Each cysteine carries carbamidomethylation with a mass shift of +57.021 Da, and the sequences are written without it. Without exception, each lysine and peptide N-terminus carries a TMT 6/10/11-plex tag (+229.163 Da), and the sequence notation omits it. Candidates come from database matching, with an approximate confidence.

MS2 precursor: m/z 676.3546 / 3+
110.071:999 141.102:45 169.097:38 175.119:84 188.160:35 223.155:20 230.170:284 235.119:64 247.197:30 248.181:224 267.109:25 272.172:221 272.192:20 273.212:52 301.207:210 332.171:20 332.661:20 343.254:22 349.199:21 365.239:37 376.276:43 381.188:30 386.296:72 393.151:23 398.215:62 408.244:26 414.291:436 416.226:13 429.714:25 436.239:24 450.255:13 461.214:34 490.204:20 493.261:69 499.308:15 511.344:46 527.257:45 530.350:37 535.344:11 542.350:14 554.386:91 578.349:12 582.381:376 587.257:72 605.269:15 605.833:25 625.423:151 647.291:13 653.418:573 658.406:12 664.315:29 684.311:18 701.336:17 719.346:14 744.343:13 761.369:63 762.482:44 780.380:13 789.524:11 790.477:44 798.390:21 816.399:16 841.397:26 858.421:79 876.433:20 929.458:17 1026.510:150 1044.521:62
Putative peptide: ALPAAHIPAPPHEGS[+79.9663]PR
Conf.: 0.99
Modifications: phosphorylation on S15 | Elemental formula: C85[13C]4H141N25[15N]O26P | Calculated monoisotopic mass: 2026.0352 Da | Source protein: Zinc finger protein with KRAB and SCAN domains 1 (ZKSCAN1, P17029) | Protein positions: 194-210
Fragment matches: y1+ at 175.119; y2+ at 272.172; b1+ at 301.207; b2+ at 414.291; b3+ at 511.344; b4+ at 582.381; b5+ at 653.418; b6+ at 790.477; y4-H3PO4+ at 398.215; y5-H3PO4+ at 527.257; y6-H3PO4+ at 664.315; y6-H3PO4++ at 332.661; y7-H3PO4+ at 761.369; y7-H3PO4++ at 381.188; y8-H3PO4+ at 858.421; y8-H3PO4++ at 429.714; y9-H3PO4+ at 929.458; y10-H3PO4+ at 1026.510; a1+ at 273.212; a2+ at 386.296; a4+ at 554.386; a5+ at 625.423; a6+ at 762.482; int(PA-CO) at 141.102; int(PA) at 169.097; int(PH) at 235.119; int(HE) at 267.109; int(PPH) at 332.171; int(PPHE) at 461.214; imm. H at 110.071; intact tag at 230.170

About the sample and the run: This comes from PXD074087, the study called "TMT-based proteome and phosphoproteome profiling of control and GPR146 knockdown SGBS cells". Species: Homo sapiens. The sample: strain: SGBS; material: preadipocyte cells; extract: TiO2-enriched phosphopeptides; multiplexed conditions: control and GPR146 knockdown, 3 replicates each. Peptides were generated by digestion with trypsin. Recorded with HCD fragmentation (instrument: Orbitrap Fusion Lumos).